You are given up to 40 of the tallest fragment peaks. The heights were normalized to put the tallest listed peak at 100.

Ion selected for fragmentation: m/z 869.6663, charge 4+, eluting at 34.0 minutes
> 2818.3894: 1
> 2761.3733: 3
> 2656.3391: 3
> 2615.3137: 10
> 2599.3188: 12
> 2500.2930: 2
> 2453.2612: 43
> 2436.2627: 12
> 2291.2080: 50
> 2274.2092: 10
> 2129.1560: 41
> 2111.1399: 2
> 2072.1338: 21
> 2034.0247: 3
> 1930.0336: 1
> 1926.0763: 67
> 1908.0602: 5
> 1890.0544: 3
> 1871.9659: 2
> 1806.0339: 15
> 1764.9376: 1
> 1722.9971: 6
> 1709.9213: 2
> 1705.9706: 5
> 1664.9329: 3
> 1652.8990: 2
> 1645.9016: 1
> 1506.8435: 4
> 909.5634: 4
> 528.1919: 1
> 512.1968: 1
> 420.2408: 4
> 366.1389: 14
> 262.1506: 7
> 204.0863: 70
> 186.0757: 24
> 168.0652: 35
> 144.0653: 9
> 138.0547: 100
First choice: [TMTpro]-DGK[TMTpro]PLLNDSR, glycosylated (about 1753 Da of glycan, composition uncertain)
Posterior probability: 0.90
Labelled peaks: [(138.0547, "HexNAc fragment"), (144.0653, "HexNAc fragment"), (168.0652, "HexNAc-2H2O"), (186.0757, "HexNAc-H2O"), (204.0863, "HexNAc"), (262.1506, "y2"), (366.1389, "HexHexNAc"), (420.2408, "b1"), (512.1968, "HexHexNAcFuc"), (528.1919, "Hex2HexNAc"), (909.5634, "b3"), (1722.9971, "Y0"), (1926.0763, "Y1"), (2072.1338, "Y1+Fuc"), (2129.1560, "Y2"), (2291.2080, "Y3"), (2453.2612, "Y4"), (2615.3137, "Y5")]

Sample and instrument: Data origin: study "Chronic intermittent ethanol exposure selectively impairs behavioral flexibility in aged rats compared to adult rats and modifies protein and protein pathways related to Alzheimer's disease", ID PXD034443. Sample origin: Rattus norvegicus. The sample: material: hippocampus; time: aged (70 weeks old at start); tmt mix: ethanol gavage and water gavage rats; fraction: 23. Digestion enzyme: trypsin. Measured on Q Exactive HF.